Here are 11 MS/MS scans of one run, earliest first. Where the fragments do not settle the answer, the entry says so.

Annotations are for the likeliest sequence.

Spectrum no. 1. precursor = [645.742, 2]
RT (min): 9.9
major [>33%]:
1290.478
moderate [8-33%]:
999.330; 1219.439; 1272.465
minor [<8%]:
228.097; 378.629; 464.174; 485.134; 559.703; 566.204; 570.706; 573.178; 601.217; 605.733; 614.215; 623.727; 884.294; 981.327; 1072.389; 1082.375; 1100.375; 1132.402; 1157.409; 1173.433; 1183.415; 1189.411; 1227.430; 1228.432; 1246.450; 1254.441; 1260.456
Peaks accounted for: 1132.402 is y12, 1219.439 is y13, 884.294 is b10, 999.330 is b11, 1100.375 is b12, 228.097 is b3-H2O, 981.327 is b11-H2O, 1082.375 is b12-H2O, 1183.415 is b13-H2O, 1072.389 is a12, 1290.478 is prec
Suggested sequence: ASSAAQSDAGDTTA plus a calcium ion in place of two protons (+37.947 Da), site not determined
Confidence: weak, 40%
Other candidates: none

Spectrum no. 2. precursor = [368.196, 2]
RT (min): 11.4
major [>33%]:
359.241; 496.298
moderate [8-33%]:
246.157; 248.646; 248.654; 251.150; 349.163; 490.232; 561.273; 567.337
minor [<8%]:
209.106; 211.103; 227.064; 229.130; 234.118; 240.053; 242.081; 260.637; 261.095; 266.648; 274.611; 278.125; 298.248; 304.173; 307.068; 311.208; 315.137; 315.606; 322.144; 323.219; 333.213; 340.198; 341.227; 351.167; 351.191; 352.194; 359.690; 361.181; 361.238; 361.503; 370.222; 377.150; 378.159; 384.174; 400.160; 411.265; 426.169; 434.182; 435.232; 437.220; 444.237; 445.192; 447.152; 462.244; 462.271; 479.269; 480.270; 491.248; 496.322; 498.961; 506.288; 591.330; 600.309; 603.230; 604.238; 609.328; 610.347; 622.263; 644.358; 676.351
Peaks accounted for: 246.157 is y2, 359.241 is y3, 496.298 is y4, 248.654 is y4++, 567.337 is y5, 377.150 is b4, 490.232 is b5, 561.273 is b6, 229.130 is y2-NH3, 341.227 is y3-H2O, 479.269 is y4-NH3, 349.163 is a4, 462.244 is a5, 359.690 is prec-NH3++, 251.150 is internal HL
Suggested sequence: AD[Dehydrated]AHLAR
Confidence: weak, 45%
Other candidates: AD[Dehydrated]HALAR, very weak, 15%
The order of two neighbouring residues is in doubt.

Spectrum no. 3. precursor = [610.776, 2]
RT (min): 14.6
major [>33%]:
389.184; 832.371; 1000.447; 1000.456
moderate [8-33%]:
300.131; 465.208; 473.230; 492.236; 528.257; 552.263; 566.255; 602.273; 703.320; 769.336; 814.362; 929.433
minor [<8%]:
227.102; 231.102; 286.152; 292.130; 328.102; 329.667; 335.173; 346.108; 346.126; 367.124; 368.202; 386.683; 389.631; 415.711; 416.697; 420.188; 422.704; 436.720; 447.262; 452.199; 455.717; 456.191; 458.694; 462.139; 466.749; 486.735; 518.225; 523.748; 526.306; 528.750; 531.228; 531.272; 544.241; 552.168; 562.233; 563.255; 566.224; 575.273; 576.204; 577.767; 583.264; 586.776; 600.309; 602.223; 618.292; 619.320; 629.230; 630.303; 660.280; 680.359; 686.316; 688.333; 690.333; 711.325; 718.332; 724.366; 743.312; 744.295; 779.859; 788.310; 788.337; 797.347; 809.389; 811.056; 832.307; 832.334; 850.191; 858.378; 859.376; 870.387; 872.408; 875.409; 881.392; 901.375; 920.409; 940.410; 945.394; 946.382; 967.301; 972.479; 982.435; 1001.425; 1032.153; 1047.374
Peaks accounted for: 292.130 is y3, 389.184 is y4, 518.225 is y5, 473.230 is b5, 602.273 is b6, 703.320 is b7, 832.371 is b8, 929.433 is b9, 465.208 is b9++, 1000.456 is b10, 566.255 is b11++, 946.382 is y9-H2O, 814.362 is b8-H2O, 982.435 is b10-H2O, 227.102 is internal EP
Suggested sequence: AGKTDETEPAMA
Confidence: very strong, 99%
Other candidates: none
PTMs: none
Calculated monoisotopic mass: 1219.5391 Da
Protein: ATP-dependent clp protease ATP-binding subunit ClpA (clpA, A0A0H3C9D6)
Cleavage: one end was not made by the enzyme
Stretches of unproven order: A1-D5

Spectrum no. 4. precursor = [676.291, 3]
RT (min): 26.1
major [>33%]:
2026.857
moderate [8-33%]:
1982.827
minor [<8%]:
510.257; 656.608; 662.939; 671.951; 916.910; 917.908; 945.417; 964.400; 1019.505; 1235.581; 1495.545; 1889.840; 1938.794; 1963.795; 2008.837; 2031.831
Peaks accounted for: -
Suggested sequence: no confident match

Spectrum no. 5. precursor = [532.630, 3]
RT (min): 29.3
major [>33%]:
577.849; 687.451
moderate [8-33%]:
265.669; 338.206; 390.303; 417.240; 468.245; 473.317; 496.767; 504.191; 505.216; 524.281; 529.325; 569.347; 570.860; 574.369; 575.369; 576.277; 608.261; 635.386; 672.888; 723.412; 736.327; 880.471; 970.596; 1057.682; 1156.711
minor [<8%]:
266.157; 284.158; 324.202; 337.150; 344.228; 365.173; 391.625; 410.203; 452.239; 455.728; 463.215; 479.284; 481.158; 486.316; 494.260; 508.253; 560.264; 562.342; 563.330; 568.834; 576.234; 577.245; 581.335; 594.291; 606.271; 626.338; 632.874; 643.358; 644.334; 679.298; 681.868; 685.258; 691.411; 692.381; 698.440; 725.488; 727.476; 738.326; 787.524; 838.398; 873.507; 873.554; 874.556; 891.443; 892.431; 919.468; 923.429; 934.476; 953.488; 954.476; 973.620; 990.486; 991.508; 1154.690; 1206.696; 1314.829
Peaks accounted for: 473.317 is y4, 574.369 is y5, 687.451 is y6, 344.228 is y6++, 873.554 is y8, 970.596 is y9, 529.325 is y10++, 1154.690 is y11, 577.849 is y11++, 568.834 is y11-H2O++, 632.874 is y12-H2O++, 608.261 is b6-H2O, 410.203 is internal PQPS, 468.245 is internal PSPSV, 594.291 is internal PQPSPS
Suggested sequence: SEPQPSPSVLTGLKR
Confidence: very strong, 99%
Other candidates: none
PTMs: none
Calculated monoisotopic mass: 1594.8679 Da
Protein: Zinc-finger protein (CCNA_01073, A0A0H3C792)
Cleavage: one end was not made by the enzyme
Stretches of unproven order: S1-Q4, S8-V9, G12-R15

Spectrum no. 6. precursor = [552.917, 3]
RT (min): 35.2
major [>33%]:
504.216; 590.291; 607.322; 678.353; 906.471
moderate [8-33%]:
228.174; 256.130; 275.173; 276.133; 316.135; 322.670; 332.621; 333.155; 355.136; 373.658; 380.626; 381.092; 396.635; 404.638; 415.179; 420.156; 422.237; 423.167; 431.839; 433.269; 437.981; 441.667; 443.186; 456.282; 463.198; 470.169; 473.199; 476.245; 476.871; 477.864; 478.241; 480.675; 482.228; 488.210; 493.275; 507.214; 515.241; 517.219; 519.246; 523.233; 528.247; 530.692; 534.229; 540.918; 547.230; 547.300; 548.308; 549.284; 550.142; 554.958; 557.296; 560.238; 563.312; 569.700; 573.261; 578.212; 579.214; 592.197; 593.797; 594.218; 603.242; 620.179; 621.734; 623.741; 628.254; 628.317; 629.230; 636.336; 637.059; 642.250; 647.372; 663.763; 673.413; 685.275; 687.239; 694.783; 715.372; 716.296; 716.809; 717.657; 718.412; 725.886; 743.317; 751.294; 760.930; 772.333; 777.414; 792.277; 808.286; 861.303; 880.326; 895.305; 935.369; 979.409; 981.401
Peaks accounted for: 275.173 is y2, 422.237 is y3, 493.275 is y4, 607.322 is y5, 678.353 is y6, 777.414 is y7, 906.471 is y8, 772.333 is y14++, 751.294 is b7, 880.326 is b8, 979.409 is b9, 476.245 is y4-NH3, 590.291 is y5-NH3, 256.130 is internal PGT, 333.155 is internal NAF
Suggested sequence: ILPGTDTEVANAFQK plus an iron(III) ion in place of three protons (+52.911 Da), site not determined
Confidence: strong, 90%
Other candidates: none
Protein: Dihydrolipoyl dehydrogenase (CCNA_00346, A0A0H3C3C8)

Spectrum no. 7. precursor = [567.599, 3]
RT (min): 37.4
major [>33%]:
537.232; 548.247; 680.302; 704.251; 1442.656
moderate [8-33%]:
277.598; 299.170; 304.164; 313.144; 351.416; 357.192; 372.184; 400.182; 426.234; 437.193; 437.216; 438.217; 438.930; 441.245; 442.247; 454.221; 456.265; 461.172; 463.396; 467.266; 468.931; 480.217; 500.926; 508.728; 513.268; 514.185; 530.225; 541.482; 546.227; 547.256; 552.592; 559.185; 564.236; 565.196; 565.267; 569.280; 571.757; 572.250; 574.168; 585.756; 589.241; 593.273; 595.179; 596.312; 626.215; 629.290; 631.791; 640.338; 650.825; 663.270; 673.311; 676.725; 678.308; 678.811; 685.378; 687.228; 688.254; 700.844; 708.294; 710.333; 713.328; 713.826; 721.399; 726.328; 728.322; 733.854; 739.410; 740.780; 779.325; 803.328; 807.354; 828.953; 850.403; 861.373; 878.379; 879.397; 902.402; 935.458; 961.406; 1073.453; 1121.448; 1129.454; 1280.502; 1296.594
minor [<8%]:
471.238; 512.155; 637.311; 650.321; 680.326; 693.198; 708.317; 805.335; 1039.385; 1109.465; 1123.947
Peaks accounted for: 461.172 is y3, 589.241 is y4, 704.251 is y5, 803.328 is y6, 902.402 is y7, 480.217 is y8++, 708.317 is y13++, 400.182 is b4, 513.268 is b5, 687.228 is y5-NH3, 585.756 is y11-H2O++
Suggested sequence: DVANIAGTGVVDQDFR with an aluminium ion in place of three protons (+23.958 Da) (unlocalised)
Confidence: strong, 90%
Other candidates: none
Protein: Beta-barrel porin type 2 (CCNA_00162, A0A0H3C3X1)

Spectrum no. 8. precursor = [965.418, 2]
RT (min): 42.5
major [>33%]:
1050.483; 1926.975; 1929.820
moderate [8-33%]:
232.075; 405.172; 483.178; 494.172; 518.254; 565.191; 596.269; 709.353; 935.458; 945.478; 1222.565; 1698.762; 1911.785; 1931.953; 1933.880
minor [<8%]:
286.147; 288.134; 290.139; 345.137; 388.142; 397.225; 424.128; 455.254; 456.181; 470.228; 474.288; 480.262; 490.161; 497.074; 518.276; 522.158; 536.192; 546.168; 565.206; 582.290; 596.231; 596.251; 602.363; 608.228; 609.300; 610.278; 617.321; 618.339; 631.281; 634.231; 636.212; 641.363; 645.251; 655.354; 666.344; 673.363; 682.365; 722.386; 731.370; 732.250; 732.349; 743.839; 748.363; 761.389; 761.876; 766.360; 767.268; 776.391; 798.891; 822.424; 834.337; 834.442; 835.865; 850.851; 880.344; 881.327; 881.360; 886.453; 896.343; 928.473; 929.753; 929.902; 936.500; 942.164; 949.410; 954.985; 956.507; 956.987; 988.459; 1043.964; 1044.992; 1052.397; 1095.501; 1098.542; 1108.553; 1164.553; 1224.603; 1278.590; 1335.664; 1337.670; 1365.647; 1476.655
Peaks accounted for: 405.172 is y3, 518.254 is y4, 617.321 is y5, 731.370 is y6, 935.458 is y8, 1050.483 is y9, 582.290 is y10++, 1278.590 is y11, 1365.647 is y12, 1698.762 is y15, 929.902 is y16++, 232.075 is b2, 494.172 is b4, 565.206 is b5, 767.268 is b7, 880.344 is b8, 1052.397 is b10, 388.142 is y3-NH3, 631.281 is y11-NH3++, 634.231 is b6-H2O, 1929.820 is prec
Suggested sequence: AC[Carbamidomethyl]FDASDIN[Deamidated]GFNVIDDR
Confidence: very strong, 99%
Other candidates: none
PTMs: carbamidomethylation on C2 and deamidation on N9
Calculated monoisotopic mass: 1928.8211 Da
Protein: Uncharacterized protein (CCNA_00687, A0A0H3C5C6)
Stretches of unproven order: F3-D4, D15-R17

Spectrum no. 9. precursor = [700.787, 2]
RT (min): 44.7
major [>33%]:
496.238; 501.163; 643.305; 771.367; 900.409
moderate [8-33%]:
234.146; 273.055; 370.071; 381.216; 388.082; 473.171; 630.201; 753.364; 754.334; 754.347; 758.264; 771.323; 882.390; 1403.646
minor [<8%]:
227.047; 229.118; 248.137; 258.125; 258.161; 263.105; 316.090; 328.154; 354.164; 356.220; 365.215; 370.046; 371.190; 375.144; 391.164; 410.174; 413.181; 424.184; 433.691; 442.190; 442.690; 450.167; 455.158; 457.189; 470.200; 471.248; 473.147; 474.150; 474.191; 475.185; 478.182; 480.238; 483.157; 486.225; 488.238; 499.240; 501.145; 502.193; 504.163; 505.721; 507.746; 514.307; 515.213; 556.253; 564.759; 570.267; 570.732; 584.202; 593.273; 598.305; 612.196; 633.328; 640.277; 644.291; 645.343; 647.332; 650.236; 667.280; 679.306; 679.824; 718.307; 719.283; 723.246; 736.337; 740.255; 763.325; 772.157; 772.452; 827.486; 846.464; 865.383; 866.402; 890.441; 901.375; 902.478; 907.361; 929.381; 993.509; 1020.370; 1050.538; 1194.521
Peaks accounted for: 234.146 is y2, 381.216 is y3, 496.238 is y4, 643.305 is y5, 771.367 is y6, 900.409 is y7, 564.759 is y9++, 273.055 is b2, 388.082 is b3, 501.163 is b4, 630.201 is b5, 758.264 is b6, 1020.370 is b8, 753.364 is y6-H2O, 754.347 is y6-NH3, 882.390 is y7-H2O, 442.190 is y7-NH3++, 556.253 is y9-NH3++, 370.071 is b3-H2O, 483.157 is b4-H2O, 612.196 is b5-H2O, 740.255 is b6-H2O, 473.171 is a4, 229.118 is internal DL, 263.105 is internal FD, 371.190 is internal LEQ, 391.164 is internal QFD, 410.174 is internal FDF
Suggested sequence: C[Pyro-carbamidomethyl]EDLEQFDFSK
Confidence: moderate, 75%
Other candidates: none

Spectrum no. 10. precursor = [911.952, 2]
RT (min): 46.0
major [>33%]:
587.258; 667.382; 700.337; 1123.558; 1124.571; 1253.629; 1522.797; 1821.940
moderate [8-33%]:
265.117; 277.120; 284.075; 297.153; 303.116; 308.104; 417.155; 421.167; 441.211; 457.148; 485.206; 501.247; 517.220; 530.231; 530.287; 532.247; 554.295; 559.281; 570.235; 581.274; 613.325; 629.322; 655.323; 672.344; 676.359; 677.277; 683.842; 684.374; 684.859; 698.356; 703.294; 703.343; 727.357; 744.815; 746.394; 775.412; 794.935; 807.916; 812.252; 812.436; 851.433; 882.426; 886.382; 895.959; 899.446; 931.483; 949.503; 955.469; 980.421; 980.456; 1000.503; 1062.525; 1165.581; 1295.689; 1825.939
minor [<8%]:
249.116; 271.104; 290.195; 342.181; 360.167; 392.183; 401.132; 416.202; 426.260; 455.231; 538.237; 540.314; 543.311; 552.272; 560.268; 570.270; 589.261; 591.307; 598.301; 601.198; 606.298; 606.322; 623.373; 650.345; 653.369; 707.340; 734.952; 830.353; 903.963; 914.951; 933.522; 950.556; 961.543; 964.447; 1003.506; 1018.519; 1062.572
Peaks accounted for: 570.270 is y5, 955.469 is y9, 1123.558 is y11, 417.155 is b4, 530.231 is b5, 587.258 is b6, 700.337 is b7, 1253.629 is b13, 552.272 is y5-H2O, 570.235 is b6-NH3, 672.344 is a7, 554.295 is internal PAGTNI
Suggested sequence: NC[Carbamidomethyl]AALGIPAGTNIIYTSS
Confidence: moderate, 75%
Other candidates: none

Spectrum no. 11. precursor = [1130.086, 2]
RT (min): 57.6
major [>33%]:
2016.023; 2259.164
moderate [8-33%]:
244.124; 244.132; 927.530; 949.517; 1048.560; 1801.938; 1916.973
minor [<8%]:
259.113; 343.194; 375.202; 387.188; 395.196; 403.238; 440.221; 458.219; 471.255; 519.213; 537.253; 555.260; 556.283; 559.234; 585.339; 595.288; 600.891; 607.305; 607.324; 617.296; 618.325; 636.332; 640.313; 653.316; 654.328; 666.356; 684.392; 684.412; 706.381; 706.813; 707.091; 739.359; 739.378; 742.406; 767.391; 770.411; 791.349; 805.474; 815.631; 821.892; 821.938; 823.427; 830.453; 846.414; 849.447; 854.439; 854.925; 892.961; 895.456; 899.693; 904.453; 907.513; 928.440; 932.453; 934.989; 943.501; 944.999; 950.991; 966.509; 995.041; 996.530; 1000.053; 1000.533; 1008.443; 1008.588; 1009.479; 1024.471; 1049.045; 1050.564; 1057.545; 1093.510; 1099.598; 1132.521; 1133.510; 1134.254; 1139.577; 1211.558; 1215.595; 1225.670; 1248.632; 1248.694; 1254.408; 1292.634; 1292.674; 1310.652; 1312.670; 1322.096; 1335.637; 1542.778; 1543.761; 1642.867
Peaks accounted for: 244.132 is y2, 343.194 is y3, 471.255 is y4, 618.325 is y5, 927.530 is y8, 1801.938 is y17, 387.188 is b4, 458.219 is b5, 791.349 is b8, 1132.521 is b12, 1542.778 is b16, 1916.973 is b19, 2016.023 is b20, 440.221 is b5-H2O, 636.332 is b7-H2O, 2259.164 is prec, 375.202 is internal VFQ, 585.339 is internal PLVFQ
Suggested sequence: TLDGAPVDGGQVTVPLVFQVPQ, carrying a sodium ion in place of a proton (+21.982 Da) at an undetermined site
Confidence: weak, 40%
Other candidates: none

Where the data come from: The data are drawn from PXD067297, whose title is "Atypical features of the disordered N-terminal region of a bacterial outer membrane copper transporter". Species of origin: Caulobacter vibrioides NA1000. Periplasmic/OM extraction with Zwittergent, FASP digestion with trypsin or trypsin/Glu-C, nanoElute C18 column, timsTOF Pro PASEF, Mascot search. Recorded for this sample: strain: NA1000; medium: PYE. The protease here was trypsin. Spectra were acquired on timsTOF Pro.